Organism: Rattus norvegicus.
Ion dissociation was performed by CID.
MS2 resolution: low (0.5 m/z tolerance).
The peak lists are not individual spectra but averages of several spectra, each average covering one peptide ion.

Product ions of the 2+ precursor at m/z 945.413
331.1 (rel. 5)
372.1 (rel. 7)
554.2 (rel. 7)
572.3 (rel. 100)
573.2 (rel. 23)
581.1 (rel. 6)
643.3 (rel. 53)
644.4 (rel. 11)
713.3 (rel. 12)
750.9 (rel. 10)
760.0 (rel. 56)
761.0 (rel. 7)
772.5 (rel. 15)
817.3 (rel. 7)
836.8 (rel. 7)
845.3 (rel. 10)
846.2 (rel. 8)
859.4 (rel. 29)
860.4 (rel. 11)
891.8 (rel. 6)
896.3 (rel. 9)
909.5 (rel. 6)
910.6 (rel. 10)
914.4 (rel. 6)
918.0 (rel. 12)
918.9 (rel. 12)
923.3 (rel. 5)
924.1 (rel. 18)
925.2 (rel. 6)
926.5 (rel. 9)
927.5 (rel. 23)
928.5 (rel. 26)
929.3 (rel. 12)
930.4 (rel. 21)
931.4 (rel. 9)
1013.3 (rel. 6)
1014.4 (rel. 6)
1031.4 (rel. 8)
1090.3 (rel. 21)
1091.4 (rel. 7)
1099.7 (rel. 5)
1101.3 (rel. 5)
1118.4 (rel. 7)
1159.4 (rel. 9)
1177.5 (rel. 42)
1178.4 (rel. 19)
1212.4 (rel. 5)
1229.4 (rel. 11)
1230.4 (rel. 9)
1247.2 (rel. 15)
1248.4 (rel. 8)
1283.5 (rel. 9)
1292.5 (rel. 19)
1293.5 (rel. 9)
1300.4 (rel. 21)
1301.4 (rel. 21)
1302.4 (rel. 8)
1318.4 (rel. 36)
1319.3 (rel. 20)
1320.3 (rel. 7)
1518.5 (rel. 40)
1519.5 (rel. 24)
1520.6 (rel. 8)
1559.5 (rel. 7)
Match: VTGNPEDSC(+57.02)ASEAPGSSPK (99%)
Elemental formula: C75H120N22O33S
Calculated mass: 1888.8109 Da
Cleavages seen: 13 of 18
Residues the ladder does not order: P5-E6, P14-S16, S17-K19
Fragment matches: 572.3: y6 | 760.0: y15++ | 643.3: y7 | 1177.5: y12 | 1518.5: y15 | 1318.4: b13 | 859.4: y9 | 1519.5: y15 isotope | 573.2: y6 isotope | 930.4: y10 | 1301.4: b13-NH3 | 1090.3: y11 | 1300.4: b13-H2O | 1319.3: b13 isotope | 1292.5: y13 | 1178.4: y12 isotope | 713.3: b7 | 644.4: y7 isotope | 1229.4: b12-H2O | 860.4: y9 isotope | 845.3: y17++ | 750.9: y15-H2O++ | 896.3: y18++ | 931.4: y10 isotope | 1159.4: y12-H2O | 1293.5: y13 isotope | 1031.4: b10 | 1302.4: b13-NH3 isotope | 554.2: y6-H2O | 1559.5: b16 | 372.1: b4 | 1118.4: b11 | 817.3: y16++ | 1091.4: y11 isotope | 581.1: b6-NH3 | 1014.4: b10-NH3 | 1013.3: b10-H2O | 1101.3: b11-NH3 | 331.1: y3